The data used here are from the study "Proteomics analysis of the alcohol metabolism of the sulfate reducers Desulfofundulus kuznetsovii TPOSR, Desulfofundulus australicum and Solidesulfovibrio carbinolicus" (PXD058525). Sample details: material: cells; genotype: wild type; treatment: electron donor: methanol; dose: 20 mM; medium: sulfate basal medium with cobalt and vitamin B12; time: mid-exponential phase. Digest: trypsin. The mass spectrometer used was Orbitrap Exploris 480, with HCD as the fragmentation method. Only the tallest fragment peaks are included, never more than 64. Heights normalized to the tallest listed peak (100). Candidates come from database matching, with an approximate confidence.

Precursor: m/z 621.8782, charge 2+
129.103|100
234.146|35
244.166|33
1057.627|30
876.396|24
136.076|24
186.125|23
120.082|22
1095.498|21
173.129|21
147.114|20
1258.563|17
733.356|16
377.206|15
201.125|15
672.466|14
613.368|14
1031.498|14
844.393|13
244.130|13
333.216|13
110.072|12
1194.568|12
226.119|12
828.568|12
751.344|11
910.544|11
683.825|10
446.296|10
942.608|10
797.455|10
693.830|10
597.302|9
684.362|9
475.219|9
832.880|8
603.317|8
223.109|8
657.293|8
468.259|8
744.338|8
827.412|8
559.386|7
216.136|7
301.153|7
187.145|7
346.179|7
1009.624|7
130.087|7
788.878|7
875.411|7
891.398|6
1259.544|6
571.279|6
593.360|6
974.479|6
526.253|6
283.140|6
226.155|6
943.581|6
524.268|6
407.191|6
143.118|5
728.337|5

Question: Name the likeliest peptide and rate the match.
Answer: GKDNGVLLLVSK
Reliability: almost certain

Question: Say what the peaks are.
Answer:
y1 147.114
y2 234.146
y3 333.216
y4 446.296
y5 559.386
y6 672.466
y8 828.568
y9 942.608
y10 1057.627
y11(2+) 593.360
b2 186.125
b3 301.153
b6 571.279
b7 684.362
b8 797.455
b9 910.544
b10 1009.624
y1-H2O 129.103
y1-NH3 130.087
y2-H2O 216.136
b3-H2O 283.140
p-NH3(2+) 613.368
Looks chimeric with: ISYDKYGFFM(ox)ESHPK, 3+, precursor 622.29. Ions: b2 201.125, y2 244.166, y4 468.259, y5 597.302, y6 744.338, y9 1095.498, y10 1258.563